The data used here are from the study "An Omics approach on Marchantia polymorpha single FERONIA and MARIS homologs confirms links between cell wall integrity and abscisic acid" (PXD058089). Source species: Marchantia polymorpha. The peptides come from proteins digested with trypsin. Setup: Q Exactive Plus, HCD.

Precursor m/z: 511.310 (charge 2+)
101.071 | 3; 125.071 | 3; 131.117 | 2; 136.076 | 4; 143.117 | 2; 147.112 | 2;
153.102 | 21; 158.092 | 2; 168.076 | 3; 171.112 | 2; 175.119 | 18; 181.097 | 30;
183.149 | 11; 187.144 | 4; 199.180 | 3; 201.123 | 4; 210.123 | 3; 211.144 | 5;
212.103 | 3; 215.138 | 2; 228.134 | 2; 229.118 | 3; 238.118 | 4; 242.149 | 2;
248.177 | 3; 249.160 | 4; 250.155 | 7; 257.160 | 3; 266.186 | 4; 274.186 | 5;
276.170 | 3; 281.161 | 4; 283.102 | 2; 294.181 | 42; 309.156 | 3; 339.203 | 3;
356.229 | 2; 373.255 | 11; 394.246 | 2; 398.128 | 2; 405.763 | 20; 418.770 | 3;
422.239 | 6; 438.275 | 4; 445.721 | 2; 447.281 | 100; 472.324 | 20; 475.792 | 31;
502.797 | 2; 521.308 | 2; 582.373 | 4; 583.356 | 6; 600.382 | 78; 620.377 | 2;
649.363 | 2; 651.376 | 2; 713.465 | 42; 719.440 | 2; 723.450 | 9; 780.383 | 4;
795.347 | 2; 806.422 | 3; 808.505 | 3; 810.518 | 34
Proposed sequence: AGT(-18.01)PIQVVVR
Probability correct: 90%
Other candidates: none
Modifications: dehydration on T3
Calculated monoisotopic mass: 1020.6080 Da
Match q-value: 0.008
Protein: Aminomethyltransferase, mitochondrial (AXG93_1474s1190, A0A176WBQ4)
Location: 804-813
Order not shown by the fragments: none
Ion assignments:
101.071 | 3 (a2); 125.071 | 3 (?); 131.117 | 2 (?); 136.076 | 4 (?); 143.117 | 2 (?); 147.112 | 2 (?);
153.102 | 21 (T(-18.01)P-CO internal); 158.092 | 2 (y1-NH3); 168.076 | 3 (?); 171.112 | 2 (?); 175.119 | 18 (y1); 181.097 | 30 (T(-18.01)P internal);
183.149 | 11 (PI-CO internal); 187.144 | 4 (?); 199.180 | 3 (?); 201.123 | 4 (?); 210.123 | 3 (?); 211.144 | 5 (PI internal);
212.103 | 3 (b3); 215.138 | 2 (?); 228.134 | 2 (QV internal); 229.118 | 3 (?); 238.118 | 4 (GT(-18.01)P internal); 242.149 | 2 (IQ internal);
248.177 | 3 (?); 249.160 | 4 (?); 250.155 | 7 (?); 257.160 | 3 (y2-NH3); 266.186 | 4 (?); 274.186 | 5 (y2);
276.170 | 3 (T(-18.01)PI-H2O internal); 281.161 | 4 (a4); 283.102 | 2 (?); 294.181 | 42 (T(-18.01)PI internal); 309.156 | 3 (b4); 339.203 | 3 (PIQ internal);
356.229 | 2 (y3-NH3); 373.255 | 11 (y3); 394.246 | 2 (a5); 398.128 | 2 (?); 405.763 | 20 (y7++); 418.770 | 3 (?);
422.239 | 6 (b5); 438.275 | 4 (y8-H2O++); 445.721 | 2 (?); 447.281 | 100 (y8++); 472.324 | 20 (y4); 475.792 | 31 (y9++);
502.797 | 2 (precursor-NH3++); 521.308 | 2 (?); 582.373 | 4 (?); 583.356 | 6 (y5-NH3); 600.382 | 78 (y5); 620.377 | 2 (?);
649.363 | 2 (b7); 651.376 | 2 (?); 713.465 | 42 (y6); 719.440 | 2 (?); 723.450 | 9 (?); 780.383 | 4 (?);
795.347 | 2 (?); 806.422 | 3 (?); 808.505 | 3 (?); 810.518 | 34 (y7)